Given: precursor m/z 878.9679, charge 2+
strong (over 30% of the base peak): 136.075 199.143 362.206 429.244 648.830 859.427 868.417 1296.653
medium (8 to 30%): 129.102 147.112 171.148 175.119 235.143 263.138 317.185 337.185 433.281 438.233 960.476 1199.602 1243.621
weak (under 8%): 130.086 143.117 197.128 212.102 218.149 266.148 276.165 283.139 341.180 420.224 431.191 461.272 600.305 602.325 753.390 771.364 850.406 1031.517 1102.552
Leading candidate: VVYVPPAATPFADPNAK (confident)
Modifications: none
Molecular formula: C83H125N19O23
Calculated monoisotopic mass: 1755.9196 Da
Precursor mass error: +1.0 ppm
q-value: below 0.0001
Protein's organism: Phaeodactylum tricornutum
Measured neutral mass: 1755.921 Da
Fragment annotation:
y_1-H2O: 129.102
y_1-NH3: 130.086
imm Y: 136.075
y_1: 147.112
a_2: 171.148
internal VP: 197.128
b_2: 199.143
internal PN: 212.102
y_2: 218.149
internal VY-CO: 235.143
internal VY: 263.138
internal PPA: 266.148
internal PNA: 283.139
internal PPAA: 337.185
internal PAAT: 341.180
b_3: 362.206
y_4: 429.244
internal PFAD: 431.191
a_4: 433.281
internal PPAAT: 438.233
b_4: 461.272
y_12++: 600.305
y_13++: 648.830
y_8: 859.427
y_9: 960.476
y_10: 1031.517
y_11: 1102.552
y_12: 1199.602
y_13: 1296.653

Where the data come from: Origin (species): Phaeodactylum tricornutum. The proteins underwent trypsin digestion. For these measurements the instrument was Q Exactive Plus.